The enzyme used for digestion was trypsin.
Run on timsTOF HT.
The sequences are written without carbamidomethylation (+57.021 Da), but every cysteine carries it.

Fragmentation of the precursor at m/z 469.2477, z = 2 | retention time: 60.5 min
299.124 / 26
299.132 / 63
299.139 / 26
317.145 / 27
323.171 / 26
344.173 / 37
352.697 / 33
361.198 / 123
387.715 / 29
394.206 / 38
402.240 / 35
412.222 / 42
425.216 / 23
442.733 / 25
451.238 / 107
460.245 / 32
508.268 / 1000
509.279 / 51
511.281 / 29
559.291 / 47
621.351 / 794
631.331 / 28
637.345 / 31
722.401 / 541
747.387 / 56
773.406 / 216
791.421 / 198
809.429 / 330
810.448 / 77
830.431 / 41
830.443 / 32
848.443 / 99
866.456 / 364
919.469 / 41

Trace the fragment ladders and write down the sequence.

The precursor, m/z 469.2477 with charge state 2+, has neutral mass 936.481 Da.

Start at 19.018 (water plus a proton) and follow the y series from the C-terminus:
y2 361.198: +342.180 = a gap (could be R + W, in either order)
y3 508.268: +147.070 = F
y4 621.351: +113.083 = L/I
y5 722.401: +101.050 = T
y6 809.429: +87.028 = S
y7 866.456: +57.027 = G
From the final y ion to the full peptide (MH+): 71.03 = A

Together the steps give AGSTLF{342.180}, with each open stretch written as its mass. L = Leu or Ile.

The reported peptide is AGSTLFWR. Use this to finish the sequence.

WR accounts for the 342.180 gap (calc. 342.180).
The peptide's calculated mass is 936.482 Da.

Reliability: confident
Matched peaks: 361.198 [y2], 508.268 [y3], 621.351 [y4], 722.401 [y5], 809.429 [y6], 866.456 [y7], 317.145 [b4], 344.173 [y2-NH3], 352.697 [y5-H2O++], 791.421 [y6-H2O], 848.443 [y7-H2O], 425.216 [y7-NH3++], 299.132 [b4-H2O], 412.222 [b5-H2O], 559.291 [b6-H2O], 460.245 [parent-H2O++]